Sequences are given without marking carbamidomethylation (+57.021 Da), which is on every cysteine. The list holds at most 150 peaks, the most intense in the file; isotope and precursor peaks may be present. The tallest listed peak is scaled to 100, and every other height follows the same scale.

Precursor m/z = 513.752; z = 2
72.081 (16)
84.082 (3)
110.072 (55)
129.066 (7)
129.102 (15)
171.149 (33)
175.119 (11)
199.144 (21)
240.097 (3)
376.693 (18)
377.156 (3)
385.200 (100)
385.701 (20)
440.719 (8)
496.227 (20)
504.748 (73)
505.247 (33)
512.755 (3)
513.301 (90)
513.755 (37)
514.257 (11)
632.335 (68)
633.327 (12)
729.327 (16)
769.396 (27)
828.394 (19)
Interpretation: QEHTAGDIR (90%)
Modifications: none | Elemental formula: C41H67N15O16 | Calculated mass: 1025.4890 Da | Share of listed intensity explained: 66% | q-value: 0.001 | Protein match: ATP-binding protein (ID616_11285, A0A1L7NBS2) | Protein positions: 137-145 | Species: Pseudomonas putida
Peak assignments:
175.119,y1
632.335,y6
769.396,y7
385.200,y7^2
376.693,y7-NH3^2
440.719,y8-H2O^2
240.097,b2-H2O
377.156,b3-H2O
504.748,prec-H2O^2
513.755,prec^2
129.066,internal-AG
110.072,imm(H)
385.701,y7^2 iso1
505.247,prec-H2O^2 iso1
514.257,prec^2 iso1

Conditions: Sample species: Pseudomonas putida KT2440. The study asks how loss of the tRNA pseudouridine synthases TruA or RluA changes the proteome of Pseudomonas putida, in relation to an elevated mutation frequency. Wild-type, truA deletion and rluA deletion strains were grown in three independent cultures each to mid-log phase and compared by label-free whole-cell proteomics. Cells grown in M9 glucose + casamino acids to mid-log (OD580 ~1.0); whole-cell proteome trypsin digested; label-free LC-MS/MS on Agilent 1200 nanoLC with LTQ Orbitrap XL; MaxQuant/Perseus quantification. Experimental condition: strain: PaW85 (KT2440 isogenic); material: whole cells; genotype: truA deletion; medium: M9 glucose + casamino acids; time: mid-log phase. Protease for the digest: trypsin. Spectrometer: LTQ Orbitrap XL.